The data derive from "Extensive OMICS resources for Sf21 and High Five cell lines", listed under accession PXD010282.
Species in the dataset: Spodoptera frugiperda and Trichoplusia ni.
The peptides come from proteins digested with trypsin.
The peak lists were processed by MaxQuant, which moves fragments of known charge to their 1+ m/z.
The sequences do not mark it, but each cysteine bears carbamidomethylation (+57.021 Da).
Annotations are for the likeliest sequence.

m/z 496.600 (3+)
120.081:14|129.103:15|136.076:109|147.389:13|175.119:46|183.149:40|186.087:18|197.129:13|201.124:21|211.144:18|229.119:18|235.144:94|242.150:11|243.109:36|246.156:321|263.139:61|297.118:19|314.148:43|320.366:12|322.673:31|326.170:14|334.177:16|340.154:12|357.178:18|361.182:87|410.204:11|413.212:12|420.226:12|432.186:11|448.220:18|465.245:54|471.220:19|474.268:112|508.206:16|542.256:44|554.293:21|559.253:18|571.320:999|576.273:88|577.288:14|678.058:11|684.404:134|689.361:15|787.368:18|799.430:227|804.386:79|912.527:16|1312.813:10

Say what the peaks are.
136.076 = Y immonium, 175.119 = y1, 183.149 = internal LP-CO, 186.087 = internal AN, 201.124 = internal LD-CO, 211.144 = internal LP, 229.119 = internal LD, 235.144 = a2, 242.150 = internal QL, 243.109 = internal NQ, 246.156 = y2, 263.139 = b2, 314.148 = internal ANQ, 326.170 = internal DLP, 334.177 = b3, 357.178 = internal QLD, 361.182 = y3, 413.212 = internal VANQ, 420.226 = a4, 448.220 = b4, 471.220 = internal NQLD, 474.268 = y4, 554.293 = y5-NH3, 559.253 = b5-NH3, 571.320 = y5, 576.273 = b5, 684.404 = y6, 689.361 = b6, 787.368 = b7-NH3, 799.430 = y7, 804.386 = b7

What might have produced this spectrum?
YVANQLDLPLDAR - 0.99

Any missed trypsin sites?
No, none.